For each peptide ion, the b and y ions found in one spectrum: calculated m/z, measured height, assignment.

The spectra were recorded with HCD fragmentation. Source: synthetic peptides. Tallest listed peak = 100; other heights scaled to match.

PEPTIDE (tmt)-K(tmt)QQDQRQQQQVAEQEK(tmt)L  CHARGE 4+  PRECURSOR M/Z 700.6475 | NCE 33
x: 132.1019 ab: 3 assignment: y1,
x: 294.2177 ab: 7 assignment: b1++,
x: 358.2470 ab: 5 assignment: b2++,
x: 373.7341 ab: 6 assignment: y4++,
x: 414.9155 ab: 2 assignment: b6+++,
x: 422.2763 ab: 4 assignment: b3++,
x: 438.2554 ab: 2 assignment: y5++,
x: 457.6017 ab: 3 assignment: b7+++,
x: 473.7740 ab: 2 assignment: y6++,
x: 479.7897 ab: 65 assignment: b4++,
x: 489.3598 ab: 45 assignment: y2,
x: 500.2879 ab: 3 assignment: b8+++,
x: 523.3082 ab: 2 assignment: y7++,
x: 542.9741 ab: 14 assignment: b9+++,
x: 543.8190 ab: 2 assignment: b5++,
x: 585.6603 ab: 92 assignment: b10+++,
x: 587.4281 ab: 1 assignment: b1,
x: 618.4024 ab: 37 assignment: y3,
x: 618.6830 ab: 100 assignment: b11+++,
x: 621.8696 ab: 2 assignment: b6++,
x: 642.3621 ab: 95 assignment: b12+++,
x: 685.3763 ab: 92 assignment: b13+++,
x: 728.0625 ab: 28 assignment: b14+++,
x: 746.4610 ab: 36 assignment: y4,
x: 749.9282 ab: 6 assignment: b8++,
x: 771.0767 ab: 20 assignment: b15+++,
x: 813.9575 ab: 6 assignment: b9++,
x: 875.5035 ab: 28 assignment: y5,
x: 877.9868 ab: 15 assignment: b10++,
x: 921.5052 ab: 18 assignment: y13++,
x: 927.5209 ab: 11 assignment: b11++,
x: 946.5406 ab: 29 assignment: y6,
x: 958.5722 ab: 3 assignment: b4,
x: 963.0395 ab: 12 assignment: b12++,
x: 1027.5608 ab: 9 assignment: b13++,
x: 1091.5901 ab: 2 assignment: b14++,
x: 1107.0773 ab: 2 assignment: y16++,
x: 1156.1113 ab: 1 assignment: b15++,
x: 1173.6677 ab: 2 assignment: y8

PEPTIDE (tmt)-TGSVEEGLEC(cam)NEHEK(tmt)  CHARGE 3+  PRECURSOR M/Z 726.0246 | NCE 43
x: 321.6923 ab: 29 assignment: y3++,
x: 331.2179 ab: 15 assignment: b1,
x: 376.2757 ab: 94 assignment: y1,
x: 386.2136 ab: 2 assignment: y4++,
x: 388.2393 ab: 13 assignment: b2,
x: 443.2350 ab: 3 assignment: y5++,
x: 475.2714 ab: 53 assignment: b3,
x: 505.3183 ab: 100 assignment: y2,
x: 523.2504 ab: 4 assignment: y6++,
x: 574.3398 ab: 52 assignment: b4,
x: 642.3773 ab: 44 assignment: y3,
x: 703.3824 ab: 72 assignment: b5,
x: 771.4199 ab: 11 assignment: y4,
x: 832.4250 ab: 36 assignment: b6,
x: 885.4628 ab: 8 assignment: y5,
x: 889.4465 ab: 85 assignment: b7,
x: 1002.5305 ab: 15 assignment: b8,
x: 1045.4934 ab: 6 assignment: y6,
x: 1131.5731 ab: 9 assignment: b9,
x: 1174.5360 ab: 2 assignment: y7,
x: 1291.6038 ab: 2 assignment: b10

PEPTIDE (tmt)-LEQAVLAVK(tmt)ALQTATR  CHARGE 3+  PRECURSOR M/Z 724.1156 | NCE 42
x: 175.1190 ab: 92 assignment: y1,
x: 276.1666 ab: 13 assignment: y2,
x: 343.2543 ab: 78 assignment: b1,
x: 347.2037 ab: 16 assignment: y3,
x: 448.2514 ab: 20 assignment: y4,
x: 472.2969 ab: 79 assignment: b2,
x: 559.3481 ab: 13 assignment: y8++,
x: 576.3100 ab: 18 assignment: y5,
x: 600.3555 ab: 63 assignment: b3,
x: 608.8824 ab: 18 assignment: y9++,
x: 644.4009 ab: 27 assignment: y10++,
x: 671.3926 ab: 100 assignment: b4,
x: 689.3940 ab: 20 assignment: y6,
x: 700.9430 ab: 18 assignment: y11++,
x: 705.9579 ab: 38 assignment: b9++,
x: 741.4764 ab: 32 assignment: b10++,
x: 750.4772 ab: 13 assignment: y12++,
x: 760.4312 ab: 33 assignment: y7,
x: 770.4610 ab: 76 assignment: b5,
x: 785.9957 ab: 11 assignment: y13++,
x: 798.0184 ab: 17 assignment: b11++,
x: 850.0250 ab: 14 assignment: y14++,
x: 862.0477 ab: 10 assignment: b12++,
x: 883.5450 ab: 26 assignment: b6,
x: 912.5716 ab: 6 assignment: b13++,
x: 914.5463 ab: 18 assignment: y15++,
x: 948.0901 ab: 2 assignment: b14++,
x: 954.5822 ab: 24 assignment: b7,
x: 998.6140 ab: 14 assignment: b15++,
x: 1053.6505 ab: 11 assignment: b8,
x: 1117.6891 ab: 14 assignment: y8,
x: 1216.7574 ab: 11 assignment: y9,
x: 1287.7946 ab: 18 assignment: y10,
x: 1400.8787 ab: 14 assignment: y11,
x: 1499.9470 ab: 5 assignment: y12,
x: 1570.9843 ab: 2 assignment: y13

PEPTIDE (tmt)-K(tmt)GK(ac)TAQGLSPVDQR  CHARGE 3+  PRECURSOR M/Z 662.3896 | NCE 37
x: 175.1190 ab: 15 assignment: y1,
x: 294.2177 ab: 2 assignment: b1++,
x: 303.1775 ab: 100 assignment: y2,
x: 307.6665 ab: 3 assignment: y5++,
x: 322.7284 ab: 1 assignment: b2++,
x: 407.7812 ab: 15 assignment: b3++,
x: 418.2045 ab: 5 assignment: y3,
x: 458.3050 ab: 20 assignment: b4++,
x: 493.8236 ab: 14 assignment: b5++,
x: 517.2729 ab: 3 assignment: y4,
x: 557.8528 ab: 25 assignment: b6++,
x: 586.3636 ab: 41 assignment: b7++,
x: 587.4281 ab: 4 assignment: b1,
x: 614.3256 ab: 15 assignment: y5,
x: 642.9056 ab: 18 assignment: b8++,
x: 686.4216 ab: 24 assignment: b9++,
x: 701.3577 ab: 13 assignment: y6,
x: 841.9957 ab: 10 assignment: b12++,
x: 871.4632 ab: 12 assignment: y8,
x: 906.0250 ab: 3 assignment: b13++,
x: 986.6399 ab: 3 assignment: b5,
x: 999.5218 ab: 4 assignment: y9,
x: 1070.5588 ab: 5 assignment: y10,
x: 1114.6985 ab: 2 assignment: b6,
x: 1284.8040 ab: 1 assignment: b8,
x: 1398.7335 ab: 2 assignment: y13

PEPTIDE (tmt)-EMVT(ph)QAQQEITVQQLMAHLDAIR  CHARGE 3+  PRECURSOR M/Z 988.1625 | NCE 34
x: 175.1190 ab: 38 assignment: y1,
x: 288.2030 ab: 8 assignment: y2,
x: 359.2401 ab: 69 assignment: y3,
x: 362.7086 ab: 19 assignment: y6++,
x: 398.2272 ab: 8 assignment: y7++,
x: 463.7475 ab: 11 assignment: y8++,
x: 474.2671 ab: 27 assignment: y4,
x: 490.2533 ab: 28 assignment: b2,
x: 520.2895 ab: 9 assignment: y9++,
x: 584.3188 ab: 7 assignment: y10++,
x: 587.3511 ab: 42 assignment: y5,
x: 589.3217 ab: 65 assignment: b3,
x: 648.3481 ab: 8 assignment: y11++,
x: 697.8823 ab: 8 assignment: y12++,
x: 724.4100 ab: 68 assignment: y6,
x: 748.4061 ab: 13 assignment: y13++,
x: 795.4471 ab: 81 assignment: y7,
x: 898.3943 ab: 15 assignment: b5,
x: 926.4877 ab: 100 assignment: y8,
x: 969.4314 ab: 41 assignment: b6,
x: 1039.5717 ab: 64 assignment: y9,
x: 1097.4900 ab: 55 assignment: b7,
x: 1167.6302 ab: 62 assignment: y10,
x: 1225.5486 ab: 14 assignment: b8,
x: 1295.6888 ab: 73 assignment: y11,
x: 1354.5912 ab: 16 assignment: b9,
x: 1394.7573 ab: 29 assignment: y12,
x: 1495.8049 ab: 56 assignment: y13,
x: 1608.8890 ab: 15 assignment: y14,
x: 1737.9316 ab: 6 assignment: y15

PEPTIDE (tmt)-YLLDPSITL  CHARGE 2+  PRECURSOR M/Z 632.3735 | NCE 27
x: 132.1019 ab: 5 assignment: y1,
x: 233.1496 ab: 100 assignment: y2,
x: 346.2336 ab: 3 assignment: y3,
x: 506.3176 ab: 4 assignment: b2,
x: 530.3184 ab: 7 assignment: y5,
x: 619.4017 ab: 13 assignment: b3,
x: 734.4286 ab: 72 assignment: b4,
x: 831.4814 ab: 3 assignment: b5,
x: 918.5134 ab: 56 assignment: b6,
x: 1031.5974 ab: 63 assignment: b7,
x: 1132.6451 ab: 2 assignment: b8

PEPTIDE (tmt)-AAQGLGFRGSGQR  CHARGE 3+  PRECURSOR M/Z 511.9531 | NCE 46
x: 175.1190 ab: 100 assignment: y1,
x: 301.2073 ab: 36 assignment: b1,
x: 303.1775 ab: 5 assignment: y2,
x: 330.6805 ab: 3 assignment: y6++,
x: 360.1990 ab: 8 assignment: y3,
x: 372.2444 ab: 48 assignment: b2,
x: 404.2146 ab: 2 assignment: y7++,
x: 447.2310 ab: 11 assignment: y4,
x: 489.2674 ab: 2 assignment: y9++,
x: 500.3030 ab: 43 assignment: b3,
x: 504.2525 ab: 46 assignment: y5,
x: 515.8034 ab: 4 assignment: b8++,
x: 517.7781 ab: 5 assignment: y10++,
x: 544.3141 ab: 3 assignment: b9++,
x: 557.3245 ab: 83 assignment: b4,
x: 581.8074 ab: 3 assignment: y11++,
x: 616.3409 ab: 5 assignment: b11++,
x: 617.3260 ab: 7 assignment: y12++,
x: 660.3536 ab: 2 assignment: y6,
x: 670.4086 ab: 11 assignment: b5,
x: 727.4300 ab: 19 assignment: b6,
x: 874.4984 ab: 5 assignment: b7

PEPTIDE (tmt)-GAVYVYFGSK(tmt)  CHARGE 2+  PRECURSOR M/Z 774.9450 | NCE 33
x: 287.1917 ab: 16 assignment: b1,
x: 358.2288 ab: 63 assignment: b2,
x: 376.2757 ab: 32 assignment: y1,
x: 457.2972 ab: 85 assignment: b3,
x: 463.3078 ab: 20 assignment: y2,
x: 520.3292 ab: 51 assignment: y3,
x: 620.3605 ab: 100 assignment: b4,
x: 667.3976 ab: 58 assignment: y4,
x: 719.4290 ab: 85 assignment: b5,
x: 830.4610 ab: 88 assignment: y5,
x: 882.4922 ab: 52 assignment: b6,
x: 929.5294 ab: 42 assignment: y6,
x: 1029.5607 ab: 20 assignment: b7,
x: 1086.5822 ab: 11 assignment: b8,
x: 1092.5928 ab: 67 assignment: y7,
x: 1173.6141 ab: 6 assignment: b9,
x: 1191.6611 ab: 29 assignment: y8

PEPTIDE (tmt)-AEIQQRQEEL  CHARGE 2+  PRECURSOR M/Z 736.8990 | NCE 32
x: 430.2499 ab: 50 assignment: b2,
x: 478.2798 ab: 50 assignment: b6++,
x: 543.3340 ab: 25 assignment: b3,
x: 606.8303 ab: 75 assignment: b8++,
x: 671.3516 ab: 100 assignment: b9++

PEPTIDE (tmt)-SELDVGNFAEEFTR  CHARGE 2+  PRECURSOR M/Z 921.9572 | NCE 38
x: 175.1190 ab: 32 assignment: y1,
x: 276.1666 ab: 8 assignment: y2,
x: 317.2022 ab: 23 assignment: b1,
x: 423.2350 ab: 24 assignment: y3,
x: 446.2448 ab: 46 assignment: b2,
x: 552.2776 ab: 26 assignment: y4,
x: 559.3289 ab: 13 assignment: b3,
x: 674.3558 ab: 100 assignment: b4,
x: 681.3203 ab: 5 assignment: y5,
x: 752.3574 ab: 8 assignment: y6,
x: 773.4243 ab: 20 assignment: b5,
x: 830.4457 ab: 14 assignment: b6,
x: 899.4258 ab: 9 assignment: y7,
x: 944.4886 ab: 36 assignment: b7,
x: 1013.4687 ab: 4 assignment: y8,
x: 1070.4901 ab: 20 assignment: y9,
x: 1091.5570 ab: 11 assignment: b8,
x: 1162.5941 ab: 9 assignment: b9,
x: 1169.5586 ab: 56 assignment: y10,
x: 1284.5854 ab: 12 assignment: y11,
x: 1291.6367 ab: 8 assignment: b10,
x: 1397.6696 ab: 12 assignment: y12,
x: 1420.6793 ab: 5 assignment: b11,
x: 1526.7122 ab: 5 assignment: y13,
x: 1668.7954 ab: 3 assignment: b13

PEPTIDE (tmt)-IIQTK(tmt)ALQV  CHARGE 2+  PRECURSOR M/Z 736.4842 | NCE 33
x: 246.1448 ab: 3 assignment: y2,
x: 343.2543 ab: 52 assignment: b1,
x: 456.3383 ab: 25 assignment: b2,
x: 521.8549 ab: 24 assignment: b5++,
x: 557.3734 ab: 48 assignment: b6++,
x: 584.3969 ab: 15 assignment: b3,
x: 613.9155 ab: 89 assignment: b7++,
x: 677.9448 ab: 100 assignment: b8++,
x: 685.4446 ab: 7 assignment: b4,
x: 787.5239 ab: 8 assignment: y5,
x: 888.5716 ab: 15 assignment: y6,
x: 1016.6302 ab: 17 assignment: y7,
x: 1042.7025 ab: 2 assignment: b5,
x: 1113.7396 ab: 3 assignment: b6,
x: 1129.7142 ab: 30 assignment: y8,
x: 1226.8236 ab: 3 assignment: b7

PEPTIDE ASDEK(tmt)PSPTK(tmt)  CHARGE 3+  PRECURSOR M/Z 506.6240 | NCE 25
x: 159.0764 ab: 15 assignment: b2,
x: 274.1034 ab: 6 assignment: b3,
x: 287.6917 ab: 64 assignment: y3++,
x: 331.2077 ab: 5 assignment: y4++,
x: 376.2757 ab: 16 assignment: y1,
x: 379.7341 ab: 74 assignment: y5++,
x: 380.7056 ab: 39 assignment: b5++,
x: 403.1460 ab: 6 assignment: b4,
x: 429.2319 ab: 13 assignment: b6++,
x: 472.7480 ab: 36 assignment: b7++,
x: 477.3234 ab: 10 assignment: y2,
x: 558.3631 ab: 19 assignment: y6++,
x: 574.3762 ab: 100 assignment: y3,
x: 622.8843 ab: 4 assignment: y7++,
x: 661.4082 ab: 22 assignment: y4,
x: 680.3978 ab: 9 assignment: y8++,
x: 758.4610 ab: 94 assignment: y5,
x: 760.4039 ab: 75 assignment: b5,
x: 944.4886 ab: 10 assignment: b7